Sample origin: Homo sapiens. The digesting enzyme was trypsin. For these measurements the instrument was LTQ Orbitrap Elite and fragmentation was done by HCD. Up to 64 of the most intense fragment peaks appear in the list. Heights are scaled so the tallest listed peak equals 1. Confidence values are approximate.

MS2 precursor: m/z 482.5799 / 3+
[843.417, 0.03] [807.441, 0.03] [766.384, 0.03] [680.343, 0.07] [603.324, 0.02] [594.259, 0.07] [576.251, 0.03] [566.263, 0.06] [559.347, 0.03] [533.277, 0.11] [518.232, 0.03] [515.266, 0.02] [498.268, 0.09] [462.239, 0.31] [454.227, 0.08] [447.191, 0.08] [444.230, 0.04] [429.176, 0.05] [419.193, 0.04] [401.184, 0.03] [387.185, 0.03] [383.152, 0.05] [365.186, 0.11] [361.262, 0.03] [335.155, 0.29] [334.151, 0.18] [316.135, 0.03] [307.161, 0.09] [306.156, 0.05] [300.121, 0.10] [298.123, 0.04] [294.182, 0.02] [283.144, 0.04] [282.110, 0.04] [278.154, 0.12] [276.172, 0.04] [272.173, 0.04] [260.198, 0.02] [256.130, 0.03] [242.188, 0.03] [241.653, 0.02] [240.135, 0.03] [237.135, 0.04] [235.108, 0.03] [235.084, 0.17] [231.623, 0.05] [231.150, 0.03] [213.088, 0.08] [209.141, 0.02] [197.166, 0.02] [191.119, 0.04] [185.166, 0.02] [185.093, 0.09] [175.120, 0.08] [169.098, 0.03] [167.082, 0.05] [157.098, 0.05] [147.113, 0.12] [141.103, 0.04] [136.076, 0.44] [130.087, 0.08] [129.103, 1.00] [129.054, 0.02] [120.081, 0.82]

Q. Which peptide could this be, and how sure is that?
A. IKETMYFAPSMK [99%]

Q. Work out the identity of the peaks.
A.
129.103  y1-H2O
120.081  imm(F)
136.076  imm(Y)
462.239  y4
147.113  y1
278.154  y2
365.186  y3
533.277  y5
185.093  int(PS)
130.087  y1-NH3
680.343  y6
594.259  y10-NH3²⁺
167.082  int(PS-H2O)
231.623  y4²⁺
157.098  int(PS-CO)
444.230  y4-H2O
141.103  int(AP-CO)
298.123  int(PSM-H2O)
242.188  b2
766.384  b6
316.135  int(PSM)
256.130  int(APS)
843.417  y7
169.098  int(AP)
515.266  y5-H2O
603.324  b5

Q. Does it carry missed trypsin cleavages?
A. Yes, 1; the enzyme did not cut after K2.

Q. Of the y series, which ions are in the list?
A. y1, y2, y3, y4, y5, y6 and y7.

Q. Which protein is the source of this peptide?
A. H/ACA ribonucleoprotein complex non-core subunit NAF1 (NAF1, Q96HR8), residues 269 to 280.